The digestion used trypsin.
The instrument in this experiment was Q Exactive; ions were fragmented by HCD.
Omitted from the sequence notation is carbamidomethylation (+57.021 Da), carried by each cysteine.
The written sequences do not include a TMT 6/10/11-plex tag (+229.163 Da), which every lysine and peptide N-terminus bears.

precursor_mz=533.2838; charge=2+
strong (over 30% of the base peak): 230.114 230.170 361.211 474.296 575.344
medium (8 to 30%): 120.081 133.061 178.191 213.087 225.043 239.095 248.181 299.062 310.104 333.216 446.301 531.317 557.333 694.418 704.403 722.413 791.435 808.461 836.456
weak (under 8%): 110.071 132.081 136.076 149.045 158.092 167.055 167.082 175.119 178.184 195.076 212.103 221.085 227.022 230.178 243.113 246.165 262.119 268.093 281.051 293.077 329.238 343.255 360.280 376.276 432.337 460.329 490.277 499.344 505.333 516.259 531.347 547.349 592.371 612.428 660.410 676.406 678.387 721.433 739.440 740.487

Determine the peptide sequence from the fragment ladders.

The 2+ precursor ion, m/z 533.2838, has neutral mass 1064.553 Da.

b ladder, read from the N-terminal end, beginning with a proton (1.007):
b1 361.211: +360.204 = M with the terminal +229.16
b2 474.296: +113.085 = L/I
b3 575.344: +101.048 = T
b4 722.413: +147.069 = F
b5 836.456: +114.043 = N
Gap between the last b ion and the whole peptide (MH+, less water): 211.09 = tentatively N + P, order unknown

Sequence with mass gaps: MLTFN[211.09 Da]. L = Leu or Ile.

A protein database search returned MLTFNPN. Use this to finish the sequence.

Gap 211.09 -> PN (211.096)
Total: 1064.553 Da calculated, 1064.553 Da from the precursor.

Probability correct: 0.98
Ion assignments: imm(F) at 120.08; y1 at 133.06; y2-18 at 212.10; y2-17 at 213.09; y2 at 230.11; whole tag at 230.17; int FN at 262.12; a1 at 333.22; b1 at 361.21; a2 at 446.30; b2 at 474.30; a3 at 547.35; b3-18 at 557.33; b3 at 575.34; a4 at 694.42; b4-18 at 704.40; b4 at 722.41; a5 at 808.46; b5 at 836.46